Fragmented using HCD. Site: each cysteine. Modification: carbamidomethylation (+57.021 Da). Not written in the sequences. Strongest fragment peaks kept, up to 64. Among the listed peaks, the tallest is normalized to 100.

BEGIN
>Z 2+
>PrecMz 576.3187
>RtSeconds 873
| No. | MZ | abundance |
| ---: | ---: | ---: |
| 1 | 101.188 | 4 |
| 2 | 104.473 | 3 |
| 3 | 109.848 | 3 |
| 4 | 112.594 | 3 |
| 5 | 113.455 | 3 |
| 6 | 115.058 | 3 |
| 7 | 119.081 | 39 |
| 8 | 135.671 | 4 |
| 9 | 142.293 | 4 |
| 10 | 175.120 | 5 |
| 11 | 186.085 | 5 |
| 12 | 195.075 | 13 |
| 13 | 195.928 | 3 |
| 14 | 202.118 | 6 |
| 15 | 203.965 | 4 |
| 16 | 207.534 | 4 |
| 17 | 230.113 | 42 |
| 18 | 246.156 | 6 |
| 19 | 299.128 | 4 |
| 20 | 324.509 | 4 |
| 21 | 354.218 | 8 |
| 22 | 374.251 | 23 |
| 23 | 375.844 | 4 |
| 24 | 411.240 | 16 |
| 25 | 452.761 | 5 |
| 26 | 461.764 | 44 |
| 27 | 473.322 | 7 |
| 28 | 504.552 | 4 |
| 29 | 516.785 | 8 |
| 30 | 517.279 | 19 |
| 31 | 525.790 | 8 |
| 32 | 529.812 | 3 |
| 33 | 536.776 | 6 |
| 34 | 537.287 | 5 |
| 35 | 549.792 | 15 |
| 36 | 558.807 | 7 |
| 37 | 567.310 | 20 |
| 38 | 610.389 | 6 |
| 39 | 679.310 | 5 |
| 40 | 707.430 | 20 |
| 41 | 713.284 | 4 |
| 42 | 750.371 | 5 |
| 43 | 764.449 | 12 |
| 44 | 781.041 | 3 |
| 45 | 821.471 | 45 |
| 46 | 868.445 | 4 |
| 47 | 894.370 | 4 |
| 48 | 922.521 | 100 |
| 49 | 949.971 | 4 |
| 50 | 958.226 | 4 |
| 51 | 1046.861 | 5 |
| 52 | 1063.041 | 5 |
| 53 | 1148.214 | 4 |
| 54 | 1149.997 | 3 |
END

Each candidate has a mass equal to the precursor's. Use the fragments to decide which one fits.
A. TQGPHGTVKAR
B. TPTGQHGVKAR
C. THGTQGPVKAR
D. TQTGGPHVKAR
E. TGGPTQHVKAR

Answer: D

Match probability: 99%
Peak assignments: y9 = 922.521 | y8 = 821.471 | y9²⁺ = 461.764 | b2 = 230.113 | y3 = 374.251 | p-H2O²⁺ = 567.310 | y6 = 707.430 | y10-NH3²⁺ = 517.279 | y8²⁺ = 411.240 | y7 = 764.449 | y10-H2O²⁺ = 516.785 | y10²⁺ = 525.790 | y6²⁺ = 354.218 | y4 = 473.322 | a2 = 202.118 | y2 = 246.156 | b7 = 679.310 | y1 = 175.120 | y9-H2O²⁺ = 452.761